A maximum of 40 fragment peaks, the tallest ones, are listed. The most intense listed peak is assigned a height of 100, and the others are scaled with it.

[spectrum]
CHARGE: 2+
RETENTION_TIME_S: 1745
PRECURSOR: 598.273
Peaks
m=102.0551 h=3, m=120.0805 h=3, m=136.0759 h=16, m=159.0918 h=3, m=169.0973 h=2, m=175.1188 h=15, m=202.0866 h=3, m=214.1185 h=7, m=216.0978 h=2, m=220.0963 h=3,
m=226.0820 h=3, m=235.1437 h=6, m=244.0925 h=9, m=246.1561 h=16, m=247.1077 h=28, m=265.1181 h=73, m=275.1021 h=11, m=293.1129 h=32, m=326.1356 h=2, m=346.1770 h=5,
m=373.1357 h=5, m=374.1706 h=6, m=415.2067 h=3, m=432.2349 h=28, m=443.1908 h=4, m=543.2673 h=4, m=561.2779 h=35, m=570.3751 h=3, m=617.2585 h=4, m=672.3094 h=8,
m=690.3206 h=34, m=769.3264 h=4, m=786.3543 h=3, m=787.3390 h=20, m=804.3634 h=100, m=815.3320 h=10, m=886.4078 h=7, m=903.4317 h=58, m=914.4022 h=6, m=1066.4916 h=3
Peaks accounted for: {"175.12": "y1 +R", "246.16": "y2 +A", "432.23": "y3 +W", "561.28": "y4 +E", "690.32": "y5 +E", "804.36": "y6 +N", "903.43": "y7 +V", "1066.49": "y8 +Y", "293.11": "b2 +EY", "415.21": "y3-NH3", "543.27": "y4-H2O", "672.31": "y5-H2O", "786.35": "y6-H2O", "787.34": "y6-NH3", "886.41": "y7-NH3", "275.10": "b2-H2O", "374.17": "b3-H2O", "617.26": "b5-H2O", "102.06": "a1", "265.12": "a2", "214.12": "int VN", "216.10": "int NE-CO", "226.08": "int NE-H2O", "244.09": "int NE", "373.14": "int NEE", "136.08": "imm. Y", "159.09": "imm. W"}
Shortlist: {"EYVNEEWAR": "99%"}
Molecular formula: C53H74N14O18
Intensity explained: 86%
Cleavages seen: 8 of 8
Observed mass: 1194.531 Da

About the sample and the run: Experimental condition: run type: standard. The peptide ions were fragmented by HCD. Sample: chemically synthesised peptides.